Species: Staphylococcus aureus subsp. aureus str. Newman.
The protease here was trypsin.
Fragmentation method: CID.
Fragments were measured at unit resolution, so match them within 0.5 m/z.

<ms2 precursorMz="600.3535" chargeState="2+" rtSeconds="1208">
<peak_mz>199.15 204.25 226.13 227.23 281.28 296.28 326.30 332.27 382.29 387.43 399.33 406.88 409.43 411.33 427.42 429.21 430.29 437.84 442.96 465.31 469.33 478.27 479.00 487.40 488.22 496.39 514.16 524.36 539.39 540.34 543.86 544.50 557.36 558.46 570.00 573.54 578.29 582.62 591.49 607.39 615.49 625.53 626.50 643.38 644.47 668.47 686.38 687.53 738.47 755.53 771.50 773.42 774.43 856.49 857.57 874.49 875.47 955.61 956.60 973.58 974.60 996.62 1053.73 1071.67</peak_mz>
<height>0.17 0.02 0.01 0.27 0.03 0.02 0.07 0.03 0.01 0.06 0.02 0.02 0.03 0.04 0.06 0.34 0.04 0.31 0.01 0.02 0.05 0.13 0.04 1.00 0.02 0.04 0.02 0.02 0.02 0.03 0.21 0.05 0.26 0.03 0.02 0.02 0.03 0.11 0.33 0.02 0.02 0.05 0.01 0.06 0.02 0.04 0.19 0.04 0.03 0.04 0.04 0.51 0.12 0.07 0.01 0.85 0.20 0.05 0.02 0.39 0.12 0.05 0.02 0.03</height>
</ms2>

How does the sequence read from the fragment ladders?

Neutral mass 1198.692 Da (precursor m/z 600.3535, 2+).

From a start of water plus a proton (19.018), the y ions read from the C-terminal end:
y2 204.25: +185.23 = a gap (could be A + N, or G + K/Q, in either order)
y(n) 332.27: +128.02 = a gap (could be K/Q, or A + G, in either order)
y(n) 429.21: +96.94 = P
y(n) 557.36: +128.15 = K/Q
y(n) 686.38: +129.02 = E
y(n) 773.42: +87.04 = S
y(n) 874.49: +101.07 = T
y(n) 973.58: +99.09 = V
Between the last y ion and the whole peptide (MH+): 226.12 = a gap (could be E + P, or L/I + L/I, in either order)

b series, read from the N-terminus, beginning at a proton (1.007):
b2 227.23: +226.22 = a gap (could be E + P, or L/I + L/I, in either order)
b3 326.30: +99.07 = V
b4 427.42: +101.12 = T
b6 643.38: +215.96 = a gap (could be D + T, or E + S, in either order)
b7 771.50: +128.12 = K/Q
b(n) 996.62: +225.12 = a gap (could be K/Q + P, in either order)
b(n) 1053.73: +57.11 = G
MH+ minus water minus the last b ion: 127.96 = K/Q

These steps get as far as (226.22 Da)VTSE(K/Q)P(128.02 Da)G(K/Q), leaving the gaps open.

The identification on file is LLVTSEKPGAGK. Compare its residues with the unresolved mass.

LL weighs 226.168, for the gap of 226.22.
GA weighs 128.059, for the gap of 128.02.
Whole peptide: calculated 1198.692 Da, measured 1198.692.

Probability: 99%
Fragment ions:
m/z 199.15: a2
m/z 204.25: y2
m/z 227.23: b2
m/z 326.30: b3
m/z 332.27: y4
m/z 387.43: y8 2+
m/z 409.43: b4-H2O
m/z 411.33: y5-H2O
m/z 427.42: b4
m/z 429.21: y5
m/z 430.29: y5 isotope
m/z 437.84: y9 2+
m/z 478.27: y10-H2O 2+
m/z 487.40: y10 2+
m/z 496.39: b5-H2O
m/z 540.34: y6-NH3
m/z 543.86: y11 2+
m/z 557.36: y6
m/z 558.46: y6 isotope
m/z 591.49: p-H2O 2+
m/z 643.38: b6
m/z 644.47: b6 isotope
m/z 668.47: y7-H2O
m/z 686.38: y7
m/z 687.53: y7 isotope
m/z 755.53: y8-H2O
m/z 771.50: b7
m/z 773.42: y8
m/z 774.43: y8 isotope
m/z 856.49: y9-H2O
m/z 857.57: y9-H2O isotope
m/z 874.49: y9
m/z 875.47: y9 isotope
m/z 955.61: y10-H2O
m/z 973.58: y10
m/z 974.60: y10 isotope
m/z 996.62: b10
m/z 1053.73: b11